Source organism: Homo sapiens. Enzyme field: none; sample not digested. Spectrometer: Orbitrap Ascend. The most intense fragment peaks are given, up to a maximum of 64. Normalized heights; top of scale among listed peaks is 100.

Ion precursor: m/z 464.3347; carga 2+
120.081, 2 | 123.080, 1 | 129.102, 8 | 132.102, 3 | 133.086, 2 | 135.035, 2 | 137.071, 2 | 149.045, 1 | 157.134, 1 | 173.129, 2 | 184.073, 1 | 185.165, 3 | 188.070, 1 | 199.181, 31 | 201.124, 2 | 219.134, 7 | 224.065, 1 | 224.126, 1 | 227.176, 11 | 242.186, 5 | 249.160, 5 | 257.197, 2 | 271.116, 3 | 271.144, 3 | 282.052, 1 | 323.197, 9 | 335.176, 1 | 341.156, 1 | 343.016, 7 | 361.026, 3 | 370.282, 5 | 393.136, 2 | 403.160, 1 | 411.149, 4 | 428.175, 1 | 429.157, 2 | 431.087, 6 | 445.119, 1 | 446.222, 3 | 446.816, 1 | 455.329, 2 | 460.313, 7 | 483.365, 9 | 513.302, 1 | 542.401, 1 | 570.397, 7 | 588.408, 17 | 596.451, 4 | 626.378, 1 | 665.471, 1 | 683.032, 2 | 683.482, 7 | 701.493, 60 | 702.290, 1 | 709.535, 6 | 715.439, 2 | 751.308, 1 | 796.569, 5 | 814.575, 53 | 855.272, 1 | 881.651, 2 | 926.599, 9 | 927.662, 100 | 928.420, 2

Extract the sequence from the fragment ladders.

The precursor is at m/z 464.3347, its charge is 2+, and its neutral mass is 926.655 Da.

y ions read from the C-terminal end; the starting point is water plus a proton (19.018):
y1 132.102: +113.084 = L/I
y2 219.134: +87.032 = S
y4 460.313: +241.179 = possibly K + L/I (order not shown)
y5 588.408: +128.095 = K
y6 701.493: +113.085 = L/I
y7 814.575: +113.082 = L/I
Mass difference, last y ion to MH+: 113.09 = L/I

b ions in order from the N-terminus, measured from a proton (1.007):
b2 227.176: +226.169 = a gap consistent with L/I + L/I
b(n) 596.451: +369.275 = an open gap
b(n) 709.535: +113.084 = L/I
b(n) 796.569: +87.034 = S
Taking water and the last b ion from MH+ leaves 113.08 = L/I

The complement of y 460.313 lies 128.09 from b 596.451: K

The peptide that matches is ILLKKISL, with a calculated mass of 926.653 Da. Caveat: nothing in these steps tells L from I.

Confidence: firm, 99%
Annotation: 132.102 is y1, 199.181 is a2, 201.124 is y2-18, 219.134 is y2, 227.176 is b2, 242.186 is internal LK, 257.197 is internal KK, 370.282 is internal LKK, 455.329 is prec-18^2+, 460.313 is y4, 483.365 is internal LLKK, 570.397 is y5-18, 588.408 is y5, 596.451 is b5, 683.482 is y6-18, 701.493 is y6, 709.535 is b6, 796.569 is b7, 814.575 is y7, 927.662 is prec